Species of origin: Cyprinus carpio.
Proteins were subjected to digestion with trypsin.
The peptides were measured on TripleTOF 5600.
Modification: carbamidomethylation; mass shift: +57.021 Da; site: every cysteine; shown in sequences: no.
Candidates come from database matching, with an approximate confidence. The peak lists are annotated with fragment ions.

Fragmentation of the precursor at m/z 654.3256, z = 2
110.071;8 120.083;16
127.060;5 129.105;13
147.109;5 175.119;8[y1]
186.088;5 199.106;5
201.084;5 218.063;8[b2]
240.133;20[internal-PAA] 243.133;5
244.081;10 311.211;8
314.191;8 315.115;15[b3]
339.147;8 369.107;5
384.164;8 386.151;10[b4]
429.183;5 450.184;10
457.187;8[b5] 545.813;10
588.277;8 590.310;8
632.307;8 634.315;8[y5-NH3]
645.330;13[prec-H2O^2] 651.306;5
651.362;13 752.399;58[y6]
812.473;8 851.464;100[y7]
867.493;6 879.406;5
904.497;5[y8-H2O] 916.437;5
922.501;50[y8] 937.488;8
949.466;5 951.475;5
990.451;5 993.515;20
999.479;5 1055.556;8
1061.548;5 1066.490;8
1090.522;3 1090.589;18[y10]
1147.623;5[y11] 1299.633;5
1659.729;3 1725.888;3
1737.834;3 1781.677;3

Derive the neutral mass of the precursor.
The neutral mass is 1306.637 Da, from (m/z − 1.00728) × 2.

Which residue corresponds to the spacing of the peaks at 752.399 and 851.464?
gap=99.065; residue=valine (V); residue mass=99.068

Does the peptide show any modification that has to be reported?
Negative.

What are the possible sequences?
CGPAAVTAIYER
Match probability: 99%

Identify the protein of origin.
protein-glutamine gamma-glutamyltransferase (A0A8C2APA4), residues 370 to 381; the same sequence is also encoded elsewhere (other genes: 21).

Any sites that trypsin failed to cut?
It has none.

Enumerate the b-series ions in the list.
b2, b3, b4 and b5.